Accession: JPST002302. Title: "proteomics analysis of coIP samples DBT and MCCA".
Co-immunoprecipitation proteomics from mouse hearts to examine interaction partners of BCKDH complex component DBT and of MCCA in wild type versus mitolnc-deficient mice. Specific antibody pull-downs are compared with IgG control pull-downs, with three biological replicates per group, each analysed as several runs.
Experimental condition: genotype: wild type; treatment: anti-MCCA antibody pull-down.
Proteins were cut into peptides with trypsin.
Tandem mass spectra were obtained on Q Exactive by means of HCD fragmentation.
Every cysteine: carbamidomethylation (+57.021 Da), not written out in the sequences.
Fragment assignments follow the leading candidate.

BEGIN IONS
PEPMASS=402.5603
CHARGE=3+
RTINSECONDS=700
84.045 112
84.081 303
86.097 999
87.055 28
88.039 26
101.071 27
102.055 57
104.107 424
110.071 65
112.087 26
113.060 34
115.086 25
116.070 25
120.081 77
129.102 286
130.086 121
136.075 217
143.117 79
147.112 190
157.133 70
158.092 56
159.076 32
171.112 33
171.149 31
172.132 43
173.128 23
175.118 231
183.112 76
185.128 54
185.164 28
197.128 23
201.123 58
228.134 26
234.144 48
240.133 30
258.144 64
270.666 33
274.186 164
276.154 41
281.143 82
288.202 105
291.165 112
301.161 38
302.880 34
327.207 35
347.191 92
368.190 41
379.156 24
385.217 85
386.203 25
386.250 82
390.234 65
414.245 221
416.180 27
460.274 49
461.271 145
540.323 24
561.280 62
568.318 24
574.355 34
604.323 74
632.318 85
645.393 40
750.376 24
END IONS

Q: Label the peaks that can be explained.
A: 86.097 is imm(L/I) | 84.081 is imm(K-NH3) | 129.102 is y1-H2O | 414.245 is b4 | 147.112 is y1 | 461.271 is y5 | 130.086 is y1-NH3 | 291.165 is y3 | 632.318 is b6 | 281.143 is b5²⁺ | 386.250 is a4 | 604.323 is a6 | 390.234 is y4 | 258.144 is int(GSI) | 561.280 is b5 | 234.144 is y2 | 645.393 is y7 | 301.161 is b3 | 574.355 is y6 | 240.133 is int(GSI-H2O) | 228.134 is int(AVG) | 112.087 is imm(R-NH3) | 568.318 is b6-CH4SO

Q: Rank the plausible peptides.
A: RGSIM(+15.99)ALAVGSK
Probability correct: 0.99

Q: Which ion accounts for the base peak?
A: That's imm(L/I) at m/z 86.097, in other words the immonium ion of leucine or isoleucine.

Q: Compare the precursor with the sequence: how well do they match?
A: Error in ppm: -0.6 (calculated m/z 402.5605).

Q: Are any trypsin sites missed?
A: 1 left uncut: after R1.

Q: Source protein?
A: Collagen alpha-3(VI) chain (Col6a3, E9PWQ3), residues 573 to 584.